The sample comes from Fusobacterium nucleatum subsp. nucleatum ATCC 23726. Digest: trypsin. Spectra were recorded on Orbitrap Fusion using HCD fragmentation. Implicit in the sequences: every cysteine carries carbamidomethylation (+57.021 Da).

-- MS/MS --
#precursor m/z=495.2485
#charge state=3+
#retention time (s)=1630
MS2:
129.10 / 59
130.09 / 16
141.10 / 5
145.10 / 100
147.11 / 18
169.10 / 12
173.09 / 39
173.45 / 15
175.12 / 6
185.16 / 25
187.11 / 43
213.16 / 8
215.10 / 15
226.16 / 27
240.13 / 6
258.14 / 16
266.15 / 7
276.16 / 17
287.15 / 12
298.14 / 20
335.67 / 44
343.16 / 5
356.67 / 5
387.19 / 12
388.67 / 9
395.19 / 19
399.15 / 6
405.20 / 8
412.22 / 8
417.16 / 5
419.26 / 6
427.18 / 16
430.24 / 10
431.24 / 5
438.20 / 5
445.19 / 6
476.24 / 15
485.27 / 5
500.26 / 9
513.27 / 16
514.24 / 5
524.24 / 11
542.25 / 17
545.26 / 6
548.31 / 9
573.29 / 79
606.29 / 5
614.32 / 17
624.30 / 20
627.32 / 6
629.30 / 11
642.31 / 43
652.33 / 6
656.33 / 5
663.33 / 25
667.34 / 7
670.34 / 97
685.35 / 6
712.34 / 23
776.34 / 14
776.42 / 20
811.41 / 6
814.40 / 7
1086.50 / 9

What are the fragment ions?
145.10 a2 | 670.34 y6 | 573.29 y5 | 129.10 y1-H2O | 335.67 y6++ | 642.31 int PKGETE | 173.09 b2 | 226.16 int PK | 298.14 int PAE | 395.19 int EPPA | 147.11 y1 | 276.16 y2 | 427.18 int PAEE | 130.09 y1-NH3 | 513.27 int PKGET | 258.14 y2-H2O | 476.24 y4 | 169.10 int AP | 387.19 y3-H2O | 287.15 y5++ | 524.24 int PPAEE | 1086.50 y10 | 412.22 int PKGE | 405.20 y3 | 667.34 b7-H2O | 266.15 int PPA | 814.40 b8 | 652.33 y6-H2O | 685.35 b7 | 141.10 int AP-CO | 417.16 int GETE | 656.33 y12++

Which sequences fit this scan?
TAPKGETEPPAEEK
How sure: 99%